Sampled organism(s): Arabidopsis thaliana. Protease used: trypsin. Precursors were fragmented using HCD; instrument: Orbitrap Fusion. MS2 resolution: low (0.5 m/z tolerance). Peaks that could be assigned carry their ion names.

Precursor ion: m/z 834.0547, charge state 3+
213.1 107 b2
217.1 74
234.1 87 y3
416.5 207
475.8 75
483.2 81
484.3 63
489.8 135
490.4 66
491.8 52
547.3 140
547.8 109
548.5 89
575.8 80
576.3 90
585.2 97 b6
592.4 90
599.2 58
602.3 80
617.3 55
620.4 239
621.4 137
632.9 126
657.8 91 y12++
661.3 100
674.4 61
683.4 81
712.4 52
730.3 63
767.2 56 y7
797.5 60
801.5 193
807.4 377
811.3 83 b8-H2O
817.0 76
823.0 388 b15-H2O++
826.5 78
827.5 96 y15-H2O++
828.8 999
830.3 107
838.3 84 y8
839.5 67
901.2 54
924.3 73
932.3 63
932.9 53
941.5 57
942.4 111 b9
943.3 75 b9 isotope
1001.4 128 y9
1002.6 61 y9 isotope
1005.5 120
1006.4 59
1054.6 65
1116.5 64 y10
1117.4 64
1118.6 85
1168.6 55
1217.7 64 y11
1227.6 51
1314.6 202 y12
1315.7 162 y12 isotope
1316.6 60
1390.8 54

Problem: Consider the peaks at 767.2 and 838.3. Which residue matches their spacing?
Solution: A difference of 71.1 is observed; it matches alanine (A), residue mass 71.0.

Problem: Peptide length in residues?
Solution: It contains 23 residues.

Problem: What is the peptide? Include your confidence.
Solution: IVEGDAEDLPFPTDYADRYVSAG
Confidence: firm
Alternative assignments: -

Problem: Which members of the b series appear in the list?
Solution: b2, b6 and b9.

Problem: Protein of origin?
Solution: 2-methyl-6-phytyl-1,4-hydroquinone methyltransferase, chloroplastic (VTE3, Q9LY74), residues 161 to 183 (other genes whose proteins hold it: 1).